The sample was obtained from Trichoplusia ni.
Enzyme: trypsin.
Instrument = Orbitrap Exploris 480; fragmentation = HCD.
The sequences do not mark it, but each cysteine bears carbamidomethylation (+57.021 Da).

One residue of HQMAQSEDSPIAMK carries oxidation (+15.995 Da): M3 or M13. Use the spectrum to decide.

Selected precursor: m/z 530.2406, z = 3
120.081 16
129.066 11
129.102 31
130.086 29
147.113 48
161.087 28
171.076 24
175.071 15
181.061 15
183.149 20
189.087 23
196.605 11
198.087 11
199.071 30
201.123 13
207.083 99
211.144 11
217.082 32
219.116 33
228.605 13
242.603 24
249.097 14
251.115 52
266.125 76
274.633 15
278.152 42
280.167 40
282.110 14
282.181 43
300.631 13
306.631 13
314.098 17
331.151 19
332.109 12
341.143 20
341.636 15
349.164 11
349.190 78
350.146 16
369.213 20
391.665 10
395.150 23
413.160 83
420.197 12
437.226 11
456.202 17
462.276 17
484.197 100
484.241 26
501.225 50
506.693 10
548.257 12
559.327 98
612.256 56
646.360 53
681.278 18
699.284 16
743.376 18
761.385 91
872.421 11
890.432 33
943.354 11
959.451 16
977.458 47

Looking at b3(2+) at 207.083, b4 at 484.197 and y5 at 559.327, the match is with M3, not with M13. The modification is placed on M3, which gives HQM(+15.99)AQSEDSPIAMK.

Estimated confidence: confident
Fragment ions:
  484.20 b4
  207.08 b3(2+)
  559.33 y5
  761.39 y7
  413.16 b3
  349.19 y3
  266.13 b2
  612.26 b5
  646.36 y6
  147.11 y1
  977.46 y9
  282.18 internal-PIA
  278.15 y2
  280.17 y5(2+)
  890.43 y8
  217.08 internal-SE
  129.10 y1-H2O
  199.07 internal-SE-H2O
  130.09 y1-NH3
  242.60 b4(2+)
  395.15 b3-H2O
  189.09 internal-SE-CO
  341.14 b6-H2O(2+)
  369.21 internal-SPIA
  183.15 internal-PI-CO
  743.38 y7-H2O
  681.28 b6-H2O
  462.28 y4
  456.20 a4
  314.10 internal-SED-H2O
  959.45 y9-H2O
  699.28 b6
  350.15 b6(2+)
  341.64 b6-NH3(2+)
  249.10 b2-NH3
  306.63 b5(2+)
  548.26 b5-CH4SO
  420.20 b4-CH4SO
  332.11 internal-SED
  872.42 y8-H2O
  211.14 internal-PI
  943.35 b8
  349.16 b3-CH4SO
  506.69 b9-H2O(2+)